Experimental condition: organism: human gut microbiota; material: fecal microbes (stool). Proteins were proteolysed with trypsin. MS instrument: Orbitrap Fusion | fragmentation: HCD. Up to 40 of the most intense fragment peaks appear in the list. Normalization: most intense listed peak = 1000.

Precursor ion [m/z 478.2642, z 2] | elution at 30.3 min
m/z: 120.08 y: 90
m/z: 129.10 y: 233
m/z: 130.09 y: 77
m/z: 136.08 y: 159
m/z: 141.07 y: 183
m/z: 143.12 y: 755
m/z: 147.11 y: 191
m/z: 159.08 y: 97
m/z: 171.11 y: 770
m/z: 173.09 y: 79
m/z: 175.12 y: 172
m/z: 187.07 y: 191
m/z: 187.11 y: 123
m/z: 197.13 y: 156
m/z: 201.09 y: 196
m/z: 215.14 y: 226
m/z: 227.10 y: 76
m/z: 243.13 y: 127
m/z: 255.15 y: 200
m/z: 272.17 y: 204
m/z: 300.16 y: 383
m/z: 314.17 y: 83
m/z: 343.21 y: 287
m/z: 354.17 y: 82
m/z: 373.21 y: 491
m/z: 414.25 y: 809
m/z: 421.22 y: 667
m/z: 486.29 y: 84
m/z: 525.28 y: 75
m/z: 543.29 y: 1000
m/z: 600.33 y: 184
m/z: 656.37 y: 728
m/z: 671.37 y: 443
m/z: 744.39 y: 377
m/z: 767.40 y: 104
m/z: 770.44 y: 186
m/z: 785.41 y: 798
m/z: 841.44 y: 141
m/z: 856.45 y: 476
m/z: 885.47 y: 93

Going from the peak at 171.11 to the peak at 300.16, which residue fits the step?
Measured gap 129.05 versus residue mass 129.04: a match to glutamate (E).

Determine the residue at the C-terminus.
R = arginine.

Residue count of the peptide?
A total of 9 residues.

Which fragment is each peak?
143.12 [a2], 171.11 [b2], 173.09 [internal AE-CO], 175.12 [y1], 201.09 [internal AE], 215.14 [internal EL-CO], 243.13 [internal EL], 255.15 [y2-NH3], 272.17 [y2], 300.16 [b3], 314.17 [internal AEL], 343.21 [y3], 414.25 [y4], 525.28 [y5-H2O], 543.29 [y5], 656.37 [y6], 767.40 [y7-H2O], 785.41 [y7], 856.45 [y8]

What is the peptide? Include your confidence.
VAELEAAPR
How sure: 99%
Probable co-eluting peptide: ADVANLPEK/2 at m/z 478.76, with 147.11 [y1], 187.07 [b2], 373.21 [y3], 486.29 [y4], 600.33 [y5], 671.37 [y6], 770.44 [y7], 885.47 [y8]